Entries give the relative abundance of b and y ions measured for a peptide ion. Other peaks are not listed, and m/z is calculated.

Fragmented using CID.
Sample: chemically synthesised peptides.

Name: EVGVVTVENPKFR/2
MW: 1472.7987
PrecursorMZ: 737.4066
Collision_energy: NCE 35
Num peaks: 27
229.1183 2 b2
286.1397 3 b3
322.1874 8 y2
385.2082 14 b4
445.2481 2 y7++
450.2823 3 y3
484.2766 7 b5
495.7720 11 y8++
545.3062 22 y9++
547.3351 28 y4
585.3243 6 b6
594.8404 9 y10++
623.3511 64 y11++
650.3508 2 b12++
661.3780 34 y5
672.8853 15 y12++
684.3926 6 b7
790.4206 46 y6
813.4352 4 b8
889.4890 35 y7
927.4782 4 b9
990.5367 100 y8
1089.6051 86 y9
1152.6259 2 b11
1188.6736 2 y10
1245.6949 7 y11
1299.6943 4 b12

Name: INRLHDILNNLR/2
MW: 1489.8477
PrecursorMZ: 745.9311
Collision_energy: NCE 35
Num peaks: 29
228.1343 14 b2
288.2030 18 y2
371.7321 3 y6++
375.2063 7 b6++
384.2354 62 b3
402.2459 21 y3
429.2456 6 y7++
431.7483 10 b7++
488.2903 17 b8++
497.3195 28 b4
516.2889 31 y4
545.3118 28 b9++
554.3171 7 y9++
602.3333 50 b10++
629.3729 46 y5
632.3677 36 y10++
634.3784 81 b5
658.8753 21 b11++
689.3891 25 y11++
742.4570 54 y6
749.4053 47 b6
857.4839 100 y7
862.4894 36 b7
975.5734 42 b8
994.5428 82 y8
1089.6163 22 b9
1107.6270 88 y9
1203.6593 18 b10
1316.7433 67 b11

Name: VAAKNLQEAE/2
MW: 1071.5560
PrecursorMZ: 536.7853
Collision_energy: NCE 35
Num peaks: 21
171.1128 7 b2
219.0975 21 y2
242.1499 4 b3
348.1401 14 y3
363.2189 3 b7++
370.2449 4 b4
427.7402 49 b8++
451.7325 6 y8++
463.2587 100 b9++
476.1987 18 y4
484.2878 5 b5
487.2511 4 y9++
589.2828 2 y5
597.3719 22 b6
703.3257 7 y6
725.4304 44 b7
831.4207 6 y7
854.4730 43 b8
902.4578 25 y8
925.5101 35 b9
973.4949 3 y9

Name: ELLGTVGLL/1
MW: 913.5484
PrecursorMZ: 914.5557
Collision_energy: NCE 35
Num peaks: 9
401.2758 7 y4
413.2395 3 b4
502.3235 7 y5
514.2871 10 b5
559.3450 20 y6
613.3555 40 b6
670.3770 30 b7
672.4291 33 y7
783.4611 100 b8

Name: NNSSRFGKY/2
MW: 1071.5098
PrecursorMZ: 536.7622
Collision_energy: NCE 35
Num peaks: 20
182.0812 40 y1
229.0931 38 b2
280.1328 8 b5++
310.1761 17 y2
316.1252 10 b3
367.1976 15 y3
382.1777 4 b7++
403.1572 2 b4
422.7192 27 y7++
446.2252 50 b8++
479.7407 62 y8++
514.2660 50 y4
559.2583 23 b5
670.3671 17 y5
706.3267 29 b6
757.3992 50 y6
763.3482 40 b7
844.4312 100 y7
891.4431 46 b8
958.4741 4 y8

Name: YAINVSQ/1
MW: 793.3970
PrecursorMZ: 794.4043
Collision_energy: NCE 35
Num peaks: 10
234.1084 3 y2
235.1077 3 b2
333.1768 2 y3
348.1918 4 b3
447.2198 13 y4
462.2347 12 b4
560.3038 18 y5
561.3031 100 b5
631.3409 27 y6
648.3351 36 b6

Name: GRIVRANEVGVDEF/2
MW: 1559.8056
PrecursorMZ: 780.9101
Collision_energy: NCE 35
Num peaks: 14
384.2354 1 b7++
448.7567 5 b8++
498.2909 2 b9++
526.8016 2 b10++
576.3358 4 b11++
582.3834 1 b5
633.8493 100 b12++
665.3141 2 y6
698.3706 14 b13++
752.3994 1 y13++
896.5061 1 b8
979.4367 2 y9
1135.5378 2 y10
1347.6903 2 y12

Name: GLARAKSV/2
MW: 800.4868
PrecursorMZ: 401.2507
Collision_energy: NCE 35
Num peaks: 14
118.0863 3 y1
171.1128 10 b2
205.1183 32 y2
242.1499 4 b3
299.1952 7 b6++
316.1979 34 y6++
333.2133 12 y3
342.7112 69 b7++
372.7400 4 y7++
469.2881 5 b5
560.3515 6 y5
597.3831 100 b6
631.3886 25 y6
684.4152 6 b7

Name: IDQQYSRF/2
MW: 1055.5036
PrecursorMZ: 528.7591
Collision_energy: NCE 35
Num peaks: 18
166.0863 14 y1
229.1183 22 b2
286.6450 2 y4++
322.1874 16 y2
350.6743 3 y5++
357.1768 16 b3
409.2194 48 y3
414.7036 54 y6++
446.2196 100 b7++
472.2170 20 y7++
485.2354 22 b4
572.2827 51 y4
648.2988 16 b5
700.3413 44 y5
735.3308 7 b6
828.3999 23 y6
891.4319 18 b7
943.4268 15 y7